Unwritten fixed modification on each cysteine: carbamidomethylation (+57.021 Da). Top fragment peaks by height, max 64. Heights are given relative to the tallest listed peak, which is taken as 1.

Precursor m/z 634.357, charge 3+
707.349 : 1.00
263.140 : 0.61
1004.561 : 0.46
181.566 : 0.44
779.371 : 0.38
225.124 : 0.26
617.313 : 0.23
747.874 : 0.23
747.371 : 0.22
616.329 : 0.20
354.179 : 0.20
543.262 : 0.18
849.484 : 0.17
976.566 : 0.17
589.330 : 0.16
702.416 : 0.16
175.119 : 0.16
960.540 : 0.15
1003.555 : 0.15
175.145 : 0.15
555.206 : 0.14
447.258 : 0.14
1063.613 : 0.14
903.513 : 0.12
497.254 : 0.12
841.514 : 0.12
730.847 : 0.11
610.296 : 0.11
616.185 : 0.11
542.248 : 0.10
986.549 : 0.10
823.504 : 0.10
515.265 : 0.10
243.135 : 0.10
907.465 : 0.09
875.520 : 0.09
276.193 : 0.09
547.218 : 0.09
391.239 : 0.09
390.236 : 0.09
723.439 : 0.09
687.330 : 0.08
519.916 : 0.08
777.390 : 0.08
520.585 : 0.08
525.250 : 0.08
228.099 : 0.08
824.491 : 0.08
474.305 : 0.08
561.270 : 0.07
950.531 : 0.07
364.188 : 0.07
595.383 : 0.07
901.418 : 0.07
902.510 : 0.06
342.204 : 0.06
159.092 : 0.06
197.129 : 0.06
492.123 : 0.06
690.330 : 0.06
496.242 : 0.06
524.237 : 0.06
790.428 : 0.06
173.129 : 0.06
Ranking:
- LPTLK(ac)QTK(ac)SIPSSNFR [85%]
- other [15%]
Mods: acetylation on K5 and acetylation on K8
Elemental formula: C85H141N23O26
Theoretical neutral mass: 1900.0418 Da
Species: Saccharomyces cerevisiae
Neutral mass: 1900.049 Da
Stretches of unproven order: L1-K5, S9-I10, S12-F15
Labelled peaks: 175.119 -> y1 | 354.179 -> y6++ | 595.383 -> b5 | 610.296 -> y5 | 707.349 -> y6 | 723.439 -> b6 | 824.491 -> b7 | 907.465 -> y8 | 1063.613 -> b9-H2O

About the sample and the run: Taxonomy: Saccharomyces cerevisiae. Sample details: material: cells; medium: medium lacking leucine and uracil. Proteins were proteolysed with trypsin. These are HCD spectra acquired on Orbitrap Eclipse.